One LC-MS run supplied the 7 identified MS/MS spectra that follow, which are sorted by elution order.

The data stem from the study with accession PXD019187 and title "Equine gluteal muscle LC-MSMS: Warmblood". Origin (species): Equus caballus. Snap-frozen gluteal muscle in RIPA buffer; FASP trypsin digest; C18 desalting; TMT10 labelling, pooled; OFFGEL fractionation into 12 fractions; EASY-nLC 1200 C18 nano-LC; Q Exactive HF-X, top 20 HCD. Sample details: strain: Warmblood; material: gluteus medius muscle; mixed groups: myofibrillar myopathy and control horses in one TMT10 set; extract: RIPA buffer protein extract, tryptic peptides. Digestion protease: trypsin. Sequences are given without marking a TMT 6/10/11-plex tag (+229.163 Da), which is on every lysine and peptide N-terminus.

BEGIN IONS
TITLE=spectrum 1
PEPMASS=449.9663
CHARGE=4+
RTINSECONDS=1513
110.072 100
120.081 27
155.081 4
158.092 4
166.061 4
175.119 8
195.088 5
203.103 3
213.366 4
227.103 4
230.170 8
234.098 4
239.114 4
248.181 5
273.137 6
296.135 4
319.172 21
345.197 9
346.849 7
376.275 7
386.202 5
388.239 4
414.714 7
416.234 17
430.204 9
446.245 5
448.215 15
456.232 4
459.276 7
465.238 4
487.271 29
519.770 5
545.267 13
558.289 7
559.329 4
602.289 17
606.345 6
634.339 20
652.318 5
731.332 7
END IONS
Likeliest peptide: DAAFHGTHEGPEGSR
Certainty: confident
Peak labels: imm(H) at 110.072, b3 at 487.271, imm(F) at 120.081, y3 at 319.172, b4 at 634.339, y6 at 602.289, b2 at 416.234, y4 at 448.215, y5 at 545.267, y4-18 at 430.204, b1 at 345.197, y1 at 175.119, whole tag at 230.170, y7 at 731.332, a3 at 459.276, b6^2+ at 414.714, y5^2+ at 273.137, a4 at 606.345, HG internal at 195.088, b5^2+ at 386.202, b7^2+ at 465.238, a2 at 388.239, GP internal at 155.081, HGT internal at 296.135, PE internal at 227.103, b7-18^2+ at 456.232, y1-17 at 158.092, TH internal at 239.114

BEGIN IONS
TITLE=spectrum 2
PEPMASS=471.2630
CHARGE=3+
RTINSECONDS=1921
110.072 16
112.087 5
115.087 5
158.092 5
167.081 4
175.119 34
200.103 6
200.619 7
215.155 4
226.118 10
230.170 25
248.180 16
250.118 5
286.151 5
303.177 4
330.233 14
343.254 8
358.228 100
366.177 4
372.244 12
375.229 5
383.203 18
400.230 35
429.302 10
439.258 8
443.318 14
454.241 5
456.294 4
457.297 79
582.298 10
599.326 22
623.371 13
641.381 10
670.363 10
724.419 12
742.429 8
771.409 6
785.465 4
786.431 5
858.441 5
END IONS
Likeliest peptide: QVPSTAQAPQR
Certainty: confident
Peak labels: b1 at 358.228, b2 at 457.297, y3 at 400.230, y1 at 175.119, whole tag at 230.170, y5 at 599.326, y3-17 at 383.203, a1 at 330.233, b4-18 at 623.371, b5-18 at 724.419, a2 at 429.302, y6 at 670.363, PQ internal at 226.118, b4 at 641.381, y5-17 at 582.298, b5 at 742.429, y3^2+ at 200.619, AQ internal at 200.103, y7 at 771.409, y2-17 at 286.151, y1-17 at 158.092, y4-17 at 454.241, y8 at 858.441, imm(R-17) at 112.087, y2 at 303.177

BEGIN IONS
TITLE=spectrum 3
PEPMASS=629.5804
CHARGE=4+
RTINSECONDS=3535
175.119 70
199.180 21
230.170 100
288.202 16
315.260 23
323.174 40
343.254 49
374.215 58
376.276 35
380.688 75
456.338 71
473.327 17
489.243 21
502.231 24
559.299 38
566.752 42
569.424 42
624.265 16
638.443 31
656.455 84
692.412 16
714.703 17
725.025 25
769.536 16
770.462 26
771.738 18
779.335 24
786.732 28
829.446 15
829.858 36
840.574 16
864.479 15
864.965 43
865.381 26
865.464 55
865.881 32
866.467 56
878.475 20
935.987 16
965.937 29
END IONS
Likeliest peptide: ILISLATGNRDEGGEDRDQAR
Certainty: confident
Peak labels: whole tag at 230.170, b4 at 656.455, y6^2+ at 380.688, b2 at 456.338, y1 at 175.119, y3 at 374.215, b1 at 343.254, b3 at 569.424, y10^2+ at 566.752, y5^2+ at 323.174, y15-17^2+ at 829.858, y16-17^2+ 13C at 865.881, b4-18 at 638.443, y16-17^2+ at 865.381, y20^3+ at 725.025, y14-17^2+ at 779.335, y9^2+ at 502.231, a1 at 315.260, y4 at 489.243, b15^2+ at 878.475, b18^3+ at 714.703, y11^2+ at 624.265, b16^2+ at 935.987, b11^2+ at 692.412, b6 at 840.574, b5 at 769.536

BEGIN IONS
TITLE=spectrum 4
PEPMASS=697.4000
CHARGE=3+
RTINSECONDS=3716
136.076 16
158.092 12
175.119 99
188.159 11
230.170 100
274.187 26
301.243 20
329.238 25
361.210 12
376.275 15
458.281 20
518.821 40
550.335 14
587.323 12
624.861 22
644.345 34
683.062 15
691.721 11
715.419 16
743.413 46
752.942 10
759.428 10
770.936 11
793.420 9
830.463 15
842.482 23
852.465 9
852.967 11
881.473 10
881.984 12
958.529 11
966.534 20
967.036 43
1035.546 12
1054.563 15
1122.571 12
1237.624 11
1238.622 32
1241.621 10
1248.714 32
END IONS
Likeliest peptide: VEEGVVPDKEYVLR
Certainty: confident
Peak labels: whole tag at 230.170, y1 at 175.119, b5 at 743.413, y6^2+ at 518.821, b4 at 644.345, y8 at 1248.714, b1 at 329.238, b6 at 842.482, y8^2+ at 624.861, a1 at 301.243, b2 at 458.281, imm(Y) at 136.076, y10-17^2+ at 715.419, b8 at 1054.563, y4 at 550.335, y1-17 at 158.092, b3 at 587.323, b10^2+ at 770.936, b11^2+ 13C at 852.967, prec-17^3+ at 691.721, b11^2+ at 852.465
Another precursor seems to contribute: MIEGVAYEVR, 2+, precursor 698.38. Ions: y2 at 274.187, b5 at 759.428, y7 at 793.420, b6 at 830.463, y9 at 1035.546, b8 at 1122.571

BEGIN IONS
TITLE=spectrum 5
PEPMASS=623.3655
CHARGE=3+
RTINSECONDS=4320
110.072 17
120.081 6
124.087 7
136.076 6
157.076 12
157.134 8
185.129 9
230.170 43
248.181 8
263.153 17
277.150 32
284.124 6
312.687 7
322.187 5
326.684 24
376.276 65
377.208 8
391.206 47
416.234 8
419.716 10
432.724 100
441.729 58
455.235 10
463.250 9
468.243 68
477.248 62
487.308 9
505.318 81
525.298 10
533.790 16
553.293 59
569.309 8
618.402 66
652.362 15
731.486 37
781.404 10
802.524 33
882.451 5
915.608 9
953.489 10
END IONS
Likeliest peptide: EGHVETALALLEK
Certainty: confident
Peak labels: b6-18^2+ at 432.724, y2 at 505.318, b7-18^2+ at 468.243, y3 at 618.402, y1 at 376.276, b7^2+ at 477.248, b3 at 553.293, b6^2+ at 441.729, b5^2+ at 391.206, whole tag at 230.170, y4 at 731.486, y5 at 802.524, b3^2+ at 277.150, b4^2+ at 326.684, imm(H) at 110.072, b8^2+ at 533.790, b4 at 652.362, b7 at 953.489, a3 at 525.298, b5 at 781.404, AL internal at 185.129, y2-18 at 487.308, y6 at 915.608, AL-28 internal at 157.134, b9^2+ at 569.309, b2 at 416.234, b6 at 882.451

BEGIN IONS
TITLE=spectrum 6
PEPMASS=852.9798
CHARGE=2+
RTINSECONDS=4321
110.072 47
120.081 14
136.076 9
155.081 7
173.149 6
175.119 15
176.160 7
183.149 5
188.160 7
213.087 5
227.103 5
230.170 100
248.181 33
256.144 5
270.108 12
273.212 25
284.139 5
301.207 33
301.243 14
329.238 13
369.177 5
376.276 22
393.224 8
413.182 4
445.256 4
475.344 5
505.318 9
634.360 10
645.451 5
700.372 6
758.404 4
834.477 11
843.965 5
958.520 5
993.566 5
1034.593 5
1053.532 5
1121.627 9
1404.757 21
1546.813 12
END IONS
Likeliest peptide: APWSSLSIEEK
Certainty: confident
Peak labels: whole tag at 230.170, b1 at 301.207, a1 at 273.212, y1 at 376.276, y10 at 1404.757, y5 at 834.477, y3 at 634.360, y2 at 505.318, y8 at 1121.627, y7 at 1034.593, b7 at 958.520, b5 at 758.404

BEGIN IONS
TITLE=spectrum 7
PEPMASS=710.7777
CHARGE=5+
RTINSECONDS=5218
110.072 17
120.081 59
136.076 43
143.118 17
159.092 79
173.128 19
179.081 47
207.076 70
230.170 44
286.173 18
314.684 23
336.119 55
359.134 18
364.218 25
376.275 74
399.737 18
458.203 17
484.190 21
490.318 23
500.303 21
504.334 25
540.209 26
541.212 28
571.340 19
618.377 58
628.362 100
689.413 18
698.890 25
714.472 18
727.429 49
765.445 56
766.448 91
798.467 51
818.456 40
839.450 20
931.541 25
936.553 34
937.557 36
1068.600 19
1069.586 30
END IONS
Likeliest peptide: AAQAGVAVGDWVLSIDGENAGGLTHIEAQNK
Certainty: probable
Peak labels: b5 at 628.362, imm(W) at 159.092, y1 at 376.275, y3 at 618.377, b7 at 798.467, b6 at 727.429, whole tag at 230.170, y5 at 818.456, b9-18 13C at 937.557, b9-18 at 936.553, b10 at 1069.586, y6 at 931.541, y11^2+ at 698.890, y2 at 490.318, b3 at 500.303, b4 at 571.340, y7 at 1068.600, y4 at 689.413, GDW internal at 359.134, VGDW internal at 458.203, imm(H) at 110.072